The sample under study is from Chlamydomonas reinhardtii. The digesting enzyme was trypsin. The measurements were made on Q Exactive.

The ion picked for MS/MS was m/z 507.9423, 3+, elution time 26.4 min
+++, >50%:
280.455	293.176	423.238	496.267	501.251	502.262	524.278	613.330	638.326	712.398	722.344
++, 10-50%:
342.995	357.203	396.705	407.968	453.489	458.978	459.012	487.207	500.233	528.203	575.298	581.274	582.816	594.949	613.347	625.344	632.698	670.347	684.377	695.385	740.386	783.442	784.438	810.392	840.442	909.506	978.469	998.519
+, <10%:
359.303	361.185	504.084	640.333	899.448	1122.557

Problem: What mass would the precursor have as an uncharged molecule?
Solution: First m/z − 1.00728, then × 3: 1520.805 Da.

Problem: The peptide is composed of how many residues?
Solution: It contains 13 residues.

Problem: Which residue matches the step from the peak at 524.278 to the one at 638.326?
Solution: Observed 114.048, residue mass 114.043, matched to asparagine (N).

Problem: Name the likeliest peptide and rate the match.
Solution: IRDDLVATNTFTR
Reliability: near certain
Other possibilities: none close

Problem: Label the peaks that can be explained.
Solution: 423.238 is y3, 524.278 is y4, 638.326 is y5, 613.330 is b5, 712.398 is b6, 783.442 is b7, 998.519 is b9, 722.344 is y6-NH3, 361.185 is y6-H2O++, 396.705 is y7-H2O++, 695.385 is b6-NH3, 502.262 is precursor-NH3+++

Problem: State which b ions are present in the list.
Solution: b5, b6, b7 and b9.

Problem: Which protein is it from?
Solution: Uncharacterized protein (CHLRE_01g015850v5, A8HPK6), residues 279 to 291.

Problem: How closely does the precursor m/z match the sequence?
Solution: A theoretical m/z of 507.9388 puts the error at +6.8 ppm.